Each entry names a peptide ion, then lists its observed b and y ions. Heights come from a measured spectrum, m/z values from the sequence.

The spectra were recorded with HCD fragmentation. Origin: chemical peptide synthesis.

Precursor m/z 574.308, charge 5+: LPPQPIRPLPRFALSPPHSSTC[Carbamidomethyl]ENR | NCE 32
853.347 1.00 y7
766.315 0.52 y6
211.144 0.46 b2
289.162 0.28 y2
594.358 0.26 b16^3+
990.406 0.24 y8
175.119 0.23 y1
592.759 0.21 y10^2+
578.235 0.17 y4
1087.458 0.12 y9
427.177 0.06 y7^2+
418.204 0.05 y3

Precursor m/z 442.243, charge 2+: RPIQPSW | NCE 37
495.304 1.00 b4
367.245 0.56 b3
205.097 0.28 y1
254.161 0.26 b2
292.129 0.23 y2
679.389 0.21 b6
389.182 0.07 y3
248.156 0.04 b4^2+

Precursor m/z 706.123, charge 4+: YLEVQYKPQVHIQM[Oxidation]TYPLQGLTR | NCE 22
392.737 1.00 y7^2+
784.468 0.82 y7
574.331 0.51 y5
446.272 0.50 y4
625.654 0.33 b15^3+
1019.509 0.32 b16^2+
849.442 0.31 b21^3+
937.977 0.29 b15^2+
277.155 0.29 b2
849.113 0.22 y21^3+
287.669 0.12 y5^2+
406.197 0.10 b3
687.415 0.09 y6
680.008 0.08 b16^3+
887.453 0.07 b14^2+
591.971 0.06 b14^3+
806.098 0.06 y20^3+
712.359 0.06 b17^3+
1124.577 0.05 b18^2+
474.269 0.05 y8^2+
389.251 0.04 y3
276.167 0.04 y2
886.807 0.03 y22^3+
505.266 0.03 b4
773.076 0.03 y19^3+
633.324 0.02 b5
633.337 0.02 y16^3+
175.119 0.02 y1
750.054 0.02 b18^3+
792.740 0.02 b19^3+
949.501 0.01 y16^2+
813.936 0.01 b13^2+
796.388 0.01 b6
730.389 0.01 y18^3+
811.747 0.01 b20^3+
924.483 0.01 b7
947.531 0.01 y8
462.745 0.01 b7^2+
749.906 0.01 b12^2+
542.959 0.01 b13^3+
693.364 0.01 b11^2+
1048.579 0.01 y9
558.299 0.01 y14^3+
676.035 0.01 y17^3+
662.340 0.01 y11^2+
223.640 0.01 y4^2+
344.211 0.01 y6^2+
598.311 0.01 y10^2+
195.129 0.01 y3^2+
1217.117 0.01 b20^2+
718.882 0.01 y12^2+

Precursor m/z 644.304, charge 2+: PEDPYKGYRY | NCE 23
946.478 1.00 y7
342.130 0.69 b3
531.256 0.68 y8^2+
473.743 0.43 y7^2+
1061.505 0.24 y8
227.103 0.19 b2
558.267 0.18 y4
182.081 0.18 y1
553.767 0.15 b9^2+
595.777 0.14 y9^2+
730.341 0.09 b6
1190.548 0.09 y9

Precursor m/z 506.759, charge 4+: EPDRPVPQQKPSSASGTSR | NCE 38
507.252 1.00 y5
849.406 0.68 y9
420.220 0.43 y4
175.119 0.20 y1
665.839 0.15 y13^2+
363.199 0.13 y3
665.321 0.11 y7
578.289 0.11 y6
752.353 0.10 y8
262.151 0.09 y2
977.501 0.08 y10
498.231 0.07 b4
831.416 0.07 b16^2+
1105.560 0.05 y11
444.229 0.04 y13^3+

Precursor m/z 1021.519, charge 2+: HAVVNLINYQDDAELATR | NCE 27
209.103 1.00 b2
1295.586 0.83 y11
308.172 0.76 b3
634.367 0.64 b6
1408.670 0.62 y12
407.240 0.58 b4
1635.797 0.48 y14
747.451 0.48 b7
1181.543 0.34 y10
1734.866 0.34 y15
1833.934 0.29 y16
660.367 0.29 y6
521.283 0.28 b5
1018.480 0.26 y9
775.394 0.23 y7
1521.754 0.21 y13
861.494 0.17 b8
460.288 0.15 y4
890.421 0.15 y8
1024.557 0.11 b9
347.204 0.10 y3
175.119 0.09 y1
276.167 0.08 y2
1382.670 0.07 b12
1267.643 0.07 b11
589.330 0.06 y5
1152.616 0.05 b10
1695.834 0.05 b15
1904.971 0.05 y17
1582.750 0.04 b14
1453.707 0.03 b13
952.989 0.03 y17^2+
1766.871 0.03 b16

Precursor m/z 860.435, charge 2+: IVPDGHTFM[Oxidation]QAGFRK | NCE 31
754.359 1.00 y13^2+
648.319 0.18 y11^2+
803.893 0.12 y14^2+
1101.551 0.09 y9
1507.711 0.08 y13
705.833 0.05 y12^2+
619.809 0.05 y10^2+
507.304 0.04 y4
213.160 0.04 b2
1000.503 0.04 y8
147.113 0.03 y1
853.435 0.03 y7
578.341 0.02 y5
619.320 0.02 b6
706.399 0.02 y6
1295.631 0.02 y11
1410.658 0.02 y12
720.367 0.02 b7

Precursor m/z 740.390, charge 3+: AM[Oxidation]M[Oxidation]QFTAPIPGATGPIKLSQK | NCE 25
598.854 1.00 y12^2+
703.922 0.24 y14^2+
789.964 0.23 y16^2+
1196.700 0.18 y12
813.327 0.18 b7
1023.464 0.17 b9
739.440 0.16 y15^2+
863.499 0.14 y17^2+
641.242 0.07 b5
813.519 0.06 y7
870.541 0.06 y8
494.174 0.05 b4
742.290 0.05 b6
971.588 0.05 y9
1099.647 0.03 y11
486.298 0.03 y9^2+
435.774 0.03 y8^2+
147.113 0.02 y1
362.203 0.02 y3
407.263 0.02 y7^2+
475.287 0.02 y4
219.080 0.02 b2
521.816 0.01 y10^2+
655.396 0.01 y13^2+
550.327 0.01 y11^2+
1042.625 0.01 y10
603.382 0.01 y5
366.115 0.01 b3
1406.837 0.01 y14
910.380 0.01 b8
275.171 0.01 y2

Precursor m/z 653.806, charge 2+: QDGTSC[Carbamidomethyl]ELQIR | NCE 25
905.451 1.00 y7
818.419 0.78 y6
416.262 0.59 y3
658.388 0.58 y5
1063.520 0.56 y9
529.346 0.47 y4
288.203 0.41 y2
175.119 0.36 y1
244.093 0.32 b2
1178.547 0.17 y10
402.162 0.13 b4
453.229 0.12 y7^2+
1006.499 0.12 y8
301.114 0.09 b3
409.713 0.08 y6^2+
489.194 0.06 b5
503.753 0.03 y8^2+
891.351 0.02 b8
1019.410 0.02 b9
589.777 0.02 y10^2+
1132.494 0.02 b10
532.264 0.02 y9^2+

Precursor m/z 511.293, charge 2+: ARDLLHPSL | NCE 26
706.399 1.00 b6
316.187 0.75 y3
445.746 0.22 b8^2+
353.703 0.11 b6^2+
569.341 0.11 b5
219.134 0.05 y2
402.230 0.05 b7^2+
453.246 0.03 y4
679.414 0.02 y6
110.071 0.02 immonium H
343.172 0.02 b3
794.441 0.01 y7
228.146 0.01 b2
456.257 0.01 b4
566.330 0.01 y5
132.102 0.01 y1

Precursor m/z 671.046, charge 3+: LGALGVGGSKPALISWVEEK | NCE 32
242.150 1.00 b3
828.951 0.76 y16^2+
171.113 0.63 b2
1171.636 0.55 y10
750.906 0.49 y14^2+
777.378 0.34 y6
885.493 0.22 y17^2+
921.012 0.21 y18^2+
276.155 0.17 y2
405.198 0.16 y3
800.441 0.14 y15^2+
147.113 0.14 y1
504.266 0.12 y4
890.462 0.12 y7
690.346 0.11 y5
412.255 0.09 b5
1074.583 0.08 y9
722.396 0.06 y13^2+
511.324 0.06 b6
586.322 0.05 y10^2+
355.234 0.05 b4
650.369 0.05 y11^2+
1003.546 0.04 y8
949.523 0.04 y19^2+

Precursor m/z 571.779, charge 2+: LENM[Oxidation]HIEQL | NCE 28
883.398 1.00 b7
243.134 0.90 b2
900.424 0.54 y7
641.271 0.49 b5
506.232 0.35 b8^2+
754.355 0.33 b6
1011.456 0.30 b8
450.716 0.28 y7^2+
442.203 0.28 b7^2+
1029.467 0.21 y8
260.160 0.21 y2
132.102 0.16 y1
639.346 0.07 y5
389.203 0.05 y3
357.177 0.04 b3
786.381 0.04 y6
504.212 0.03 b4
377.681 0.02 b6^2+

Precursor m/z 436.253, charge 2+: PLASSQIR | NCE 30
661.363 1.00 y6
774.447 0.44 y7
590.326 0.24 y5
211.144 0.24 b2
175.119 0.08 y1
503.294 0.06 y4
282.181 0.05 b3

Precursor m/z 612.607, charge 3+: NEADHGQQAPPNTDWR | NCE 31
885.421 1.00 y7
443.214 0.92 y7^2+
788.369 0.69 y6
361.198 0.63 y2
951.391 0.36 b9
880.354 0.22 b8
440.681 0.16 b8^2+
394.688 0.15 y6^2+
244.093 0.12 b2
691.316 0.10 y5
376.652 0.10 b7^2+
956.458 0.08 y8
476.199 0.06 b9^2+
175.119 0.05 y1
624.237 0.05 b6
567.216 0.05 b5
796.864 0.04 y14^2+
577.273 0.04 y4
703.832 0.02 y12^2+
1084.517 0.02 y9
315.130 0.02 b3
524.726 0.02 b10^2+
478.733 0.01 y8^2+
1212.576 0.01 y10
861.385 0.01 y15^2+
1269.597 0.01 y11
761.345 0.01 y13^2+